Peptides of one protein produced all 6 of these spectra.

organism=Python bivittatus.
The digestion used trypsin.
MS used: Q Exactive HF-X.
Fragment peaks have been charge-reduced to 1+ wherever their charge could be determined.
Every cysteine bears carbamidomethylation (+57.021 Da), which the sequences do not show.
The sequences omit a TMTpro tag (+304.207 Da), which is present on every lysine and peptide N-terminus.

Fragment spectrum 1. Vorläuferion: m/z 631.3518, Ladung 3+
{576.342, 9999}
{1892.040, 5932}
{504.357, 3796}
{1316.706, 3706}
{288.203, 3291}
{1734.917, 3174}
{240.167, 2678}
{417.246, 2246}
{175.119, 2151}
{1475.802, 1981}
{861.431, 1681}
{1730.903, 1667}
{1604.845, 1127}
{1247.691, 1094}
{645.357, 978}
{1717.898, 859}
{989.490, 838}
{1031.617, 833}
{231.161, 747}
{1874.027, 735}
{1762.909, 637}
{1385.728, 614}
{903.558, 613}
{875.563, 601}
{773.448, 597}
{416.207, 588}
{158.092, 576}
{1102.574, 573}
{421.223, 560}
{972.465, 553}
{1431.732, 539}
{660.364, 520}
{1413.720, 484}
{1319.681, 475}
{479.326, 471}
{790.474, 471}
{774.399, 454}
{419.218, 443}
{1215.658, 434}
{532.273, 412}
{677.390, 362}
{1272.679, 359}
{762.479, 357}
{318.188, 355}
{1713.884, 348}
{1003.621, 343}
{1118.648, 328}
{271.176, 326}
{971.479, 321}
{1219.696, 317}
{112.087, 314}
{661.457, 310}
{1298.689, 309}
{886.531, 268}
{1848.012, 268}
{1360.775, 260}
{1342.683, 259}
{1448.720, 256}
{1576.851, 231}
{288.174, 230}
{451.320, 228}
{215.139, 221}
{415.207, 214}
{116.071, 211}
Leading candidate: RN[+0.9840]TLLQSELDELR
Match probability: 99%
Fragment assignments: 576.342 is b2, 1892.040 is parent, 1316.706 is y11, 288.203 is y2, 417.246 is y3, 175.119 is y1, 1475.802 is b10, 861.431 is y7, 1604.845 is b11, 1247.691 is b8, 645.357 is y5, 989.490 is y8, 1031.617 is b6, 231.161 is b1 2+, 903.558 is b5, 875.563 is a5, 773.448 is b4-NH3, 158.092 is y1-NH3, 1102.574 is y9, 972.465 is y8-NH3, 1431.732 is y12, 660.364 is b3-NH3, 1413.720 is y12-H2O, 790.474 is b4, 774.399 is y6, 1215.658 is y10, 532.273 is y4, 677.390 is b3, 762.479 is a4, 1003.621 is a6, 1118.648 is b7, 271.176 is y2-NH3, 971.479 is y8-H2O, 1219.696 is a8, 112.087 is immonium R-NH3, 1298.689 is y11-H2O, 886.531 is b5-NH3, 1360.775 is b9, 1576.851 is a11, 215.139 is int TL

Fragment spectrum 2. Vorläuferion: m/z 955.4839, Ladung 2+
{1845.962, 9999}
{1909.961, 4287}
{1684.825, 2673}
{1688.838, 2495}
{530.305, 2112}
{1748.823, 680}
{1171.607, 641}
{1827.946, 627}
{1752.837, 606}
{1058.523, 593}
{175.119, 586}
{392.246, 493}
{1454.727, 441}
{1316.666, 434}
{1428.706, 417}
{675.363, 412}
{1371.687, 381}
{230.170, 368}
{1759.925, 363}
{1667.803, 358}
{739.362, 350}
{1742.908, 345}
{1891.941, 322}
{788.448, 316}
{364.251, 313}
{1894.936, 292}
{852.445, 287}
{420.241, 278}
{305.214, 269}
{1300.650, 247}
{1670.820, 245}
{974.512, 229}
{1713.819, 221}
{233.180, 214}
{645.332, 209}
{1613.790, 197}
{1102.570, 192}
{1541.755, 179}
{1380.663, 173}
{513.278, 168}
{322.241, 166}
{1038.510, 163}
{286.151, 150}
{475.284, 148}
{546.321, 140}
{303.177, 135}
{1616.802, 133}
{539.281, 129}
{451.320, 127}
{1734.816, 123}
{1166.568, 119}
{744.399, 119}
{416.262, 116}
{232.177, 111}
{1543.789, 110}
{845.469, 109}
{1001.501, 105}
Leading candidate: SM[+15.9949]AELGEQVDNLQR
Match probability: 99%
Fragment assignments: 1909.961 is parent, 530.305 is y4, 1171.607 is y10, 1058.523 is y9, 175.119 is y1, 392.246 is b1, 1454.727 is y13-CH4SO, 1316.666 is b10-CH4SO, 675.363 is b4-CH4SO, 1371.687 is y12, 739.362 is b4, 788.448 is b5-CH4SO, 364.251 is a1, 852.445 is b5, 305.214 is cleaved tag, 1300.650 is y11, 974.512 is b7-CH4SO, 645.332 is y5, 1102.570 is b8-CH4SO, 1380.663 is b10, 513.278 is y4-NH3, 1038.510 is b7, 286.151 is y2-NH3, 475.284 is b2-CH4SO, 546.321 is b3-CH4SO, 303.177 is y2, 539.281 is b2, 1166.568 is b8, 744.399 is y6, 416.262 is y3, 1543.789 is b12-CH4SO, 845.469 is b6-CH4SO, 1001.501 is y8

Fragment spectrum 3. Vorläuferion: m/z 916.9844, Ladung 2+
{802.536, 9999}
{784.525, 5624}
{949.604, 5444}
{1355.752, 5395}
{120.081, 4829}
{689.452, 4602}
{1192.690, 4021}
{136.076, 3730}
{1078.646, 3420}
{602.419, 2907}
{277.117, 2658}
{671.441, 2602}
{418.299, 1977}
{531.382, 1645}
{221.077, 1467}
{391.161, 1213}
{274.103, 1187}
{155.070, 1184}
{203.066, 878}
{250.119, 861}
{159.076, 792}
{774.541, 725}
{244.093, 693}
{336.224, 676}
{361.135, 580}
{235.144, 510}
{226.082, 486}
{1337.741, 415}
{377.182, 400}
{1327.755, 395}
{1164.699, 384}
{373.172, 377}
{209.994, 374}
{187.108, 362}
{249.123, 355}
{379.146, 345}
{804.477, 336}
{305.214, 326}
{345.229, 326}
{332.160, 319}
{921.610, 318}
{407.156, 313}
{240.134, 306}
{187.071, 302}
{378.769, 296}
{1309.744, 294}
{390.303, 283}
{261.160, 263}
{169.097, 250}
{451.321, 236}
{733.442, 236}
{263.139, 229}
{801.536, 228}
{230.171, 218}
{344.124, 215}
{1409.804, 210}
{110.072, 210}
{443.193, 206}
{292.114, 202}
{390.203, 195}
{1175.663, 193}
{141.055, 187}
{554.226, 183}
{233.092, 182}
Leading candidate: LLASLFENYVSADS
Match probability: 99%
Fragment assignments: 802.536 is b5, 784.525 is b5-H2O, 949.604 is b6, 1355.752 is b9, 120.081 is immonium F, 689.452 is b4, 1192.690 is b8, 136.076 is immonium Y, 1078.646 is b7, 602.419 is b3, 277.117 is int FE, 671.441 is b4-H2O, 418.299 is b1, 531.382 is b2, 221.077 is y2, 391.161 is int FEN, 274.103 is y3-H2O, 203.066 is y2-H2O, 159.076 is int AS, 774.541 is a5, 244.093 is int EN, 361.135 is y4-H2O, 235.144 is int YV-CO, 226.082 is int EN-H2O, 1337.741 is b9-H2O, 377.182 is int NYV, 1327.755 is a9, 1164.699 is a8, 373.172 is int VSAD, 187.108 is int VS, 249.123 is int FE-CO, 379.146 is y4, 305.214 is cleaved tag, 921.610 is a6, 407.156 is int ENY, 187.071 is int AD, 390.303 is a1, 261.160 is int LF, 169.097 is int VS-H2O, 263.139 is int YV, 292.114 is y3, 390.203 is int LFE, 1175.663 is b8-NH3, 554.226 is int FENY

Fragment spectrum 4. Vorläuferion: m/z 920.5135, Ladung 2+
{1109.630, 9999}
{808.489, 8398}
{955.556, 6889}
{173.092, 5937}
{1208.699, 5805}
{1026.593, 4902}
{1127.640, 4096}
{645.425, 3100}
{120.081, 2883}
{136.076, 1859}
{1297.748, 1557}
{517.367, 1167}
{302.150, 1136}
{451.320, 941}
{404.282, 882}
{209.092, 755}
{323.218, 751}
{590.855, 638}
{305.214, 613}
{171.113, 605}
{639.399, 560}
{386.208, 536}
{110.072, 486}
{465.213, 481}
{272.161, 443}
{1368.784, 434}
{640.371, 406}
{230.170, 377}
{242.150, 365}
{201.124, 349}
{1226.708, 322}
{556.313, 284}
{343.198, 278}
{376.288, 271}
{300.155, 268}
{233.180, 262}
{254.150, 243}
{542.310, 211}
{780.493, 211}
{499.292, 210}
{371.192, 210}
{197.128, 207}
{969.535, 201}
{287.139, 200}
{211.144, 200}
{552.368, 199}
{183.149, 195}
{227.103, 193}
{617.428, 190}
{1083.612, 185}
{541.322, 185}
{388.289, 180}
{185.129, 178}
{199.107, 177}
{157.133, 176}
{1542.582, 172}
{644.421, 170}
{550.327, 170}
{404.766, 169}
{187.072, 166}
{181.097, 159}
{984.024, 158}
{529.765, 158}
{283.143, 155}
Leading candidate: VIQYFATVAAIGEPG
Match probability: 99%
Fragment assignments: 1109.630 is b7-H2O, 808.489 is b4, 955.556 is b5, 173.092 is y2, 1208.699 is b8-H2O, 1026.593 is b6, 1127.640 is b7, 645.425 is b3, 120.081 is immonium F, 136.076 is immonium Y, 1297.748 is b9, 517.367 is b2, 404.282 is b1, 209.092 is int EP-H2O, 305.214 is cleaved tag, 171.113 is int VA, 272.161 is int ATV, 1368.784 is b10, 242.150 is int IQ, 201.124 is int TV, 1226.708 is b8, 343.198 is int ATVA, 376.288 is a1, 300.155 is int IGE, 254.150 is int ATV-H2O, 780.493 is a4, 371.192 is int AIGE, 227.103 is int EP, 617.428 is a3, 185.129 is int AI, 199.107 is int EP-CO, 157.133 is int AI-CO, 187.072 is int GE

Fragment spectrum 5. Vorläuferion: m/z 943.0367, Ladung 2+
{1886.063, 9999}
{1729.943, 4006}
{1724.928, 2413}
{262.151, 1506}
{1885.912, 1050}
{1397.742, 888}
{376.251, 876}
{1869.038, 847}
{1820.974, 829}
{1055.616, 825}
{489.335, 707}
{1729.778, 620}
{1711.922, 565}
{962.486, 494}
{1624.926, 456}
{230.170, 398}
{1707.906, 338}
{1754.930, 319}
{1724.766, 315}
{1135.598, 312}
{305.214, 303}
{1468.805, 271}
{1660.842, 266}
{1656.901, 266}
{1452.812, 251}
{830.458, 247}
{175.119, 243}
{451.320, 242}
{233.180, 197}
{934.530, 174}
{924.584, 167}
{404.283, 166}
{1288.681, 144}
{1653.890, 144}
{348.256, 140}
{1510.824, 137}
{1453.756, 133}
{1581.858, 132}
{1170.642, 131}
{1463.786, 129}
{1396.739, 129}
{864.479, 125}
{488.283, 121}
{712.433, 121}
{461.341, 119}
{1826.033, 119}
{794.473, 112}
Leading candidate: AIPEDKFVDSR
Match probability: 99%
Fragment assignments: 262.151 is y2, 376.251 is b1, 1055.616 is y6, 489.335 is b2, 305.214 is cleaved tag, 830.458 is b5, 175.119 is y1, 934.530 is parent-NH3 2+, 348.256 is a1, 1170.642 is y7, 1396.739 is y9, 461.341 is a2

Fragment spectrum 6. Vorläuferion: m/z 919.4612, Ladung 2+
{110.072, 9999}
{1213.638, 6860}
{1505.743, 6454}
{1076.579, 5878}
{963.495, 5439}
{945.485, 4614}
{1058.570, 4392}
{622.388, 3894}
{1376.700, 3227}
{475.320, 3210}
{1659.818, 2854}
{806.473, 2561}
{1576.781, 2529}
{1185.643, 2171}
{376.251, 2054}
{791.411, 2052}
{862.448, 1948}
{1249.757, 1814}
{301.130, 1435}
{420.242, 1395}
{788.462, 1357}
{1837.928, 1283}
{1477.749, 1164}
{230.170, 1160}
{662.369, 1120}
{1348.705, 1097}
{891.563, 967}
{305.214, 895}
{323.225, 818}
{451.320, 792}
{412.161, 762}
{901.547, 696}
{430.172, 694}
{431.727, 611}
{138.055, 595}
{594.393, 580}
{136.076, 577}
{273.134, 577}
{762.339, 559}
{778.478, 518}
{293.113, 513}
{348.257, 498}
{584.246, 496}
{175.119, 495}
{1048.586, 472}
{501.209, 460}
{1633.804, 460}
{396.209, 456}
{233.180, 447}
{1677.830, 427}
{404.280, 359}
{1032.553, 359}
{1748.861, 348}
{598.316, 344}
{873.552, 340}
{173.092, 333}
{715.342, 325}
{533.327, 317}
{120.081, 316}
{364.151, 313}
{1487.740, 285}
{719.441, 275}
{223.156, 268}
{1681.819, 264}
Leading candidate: DLEEATLHYEATAA
Match probability: 99%
Fragment assignments: 110.072 is immonium H, 1213.638 is b8, 1505.743 is b10, 1076.579 is b7, 963.495 is b6, 945.485 is b6-H2O, 1058.570 is b7-H2O, 1376.700 is b9, 1659.818 is b12-H2O, 1576.781 is b11, 1185.643 is a8, 791.411 is b4, 862.448 is b5, 301.130 is int HY, 420.242 is b1, 1477.749 is a10, 662.369 is b3, 1348.705 is a9, 305.214 is cleaved tag, 412.161 is int HYE-H2O, 430.172 is int HYE, 136.076 is immonium Y, 273.134 is int HY-CO, 762.339 is y7, 293.113 is int YE, 1048.586 is a7, 501.209 is int HYEA, 1677.830 is b12, 1748.861 is b13, 598.316 is b8-H2O 2+, 173.092 is int AT, 533.327 is b2, 364.151 is int YEA, 1487.740 is b10-H2O

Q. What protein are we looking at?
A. Myosin heavy chain, cardiac muscle isoform isoform X3 (LOC103050634, A0A9F2QWV4).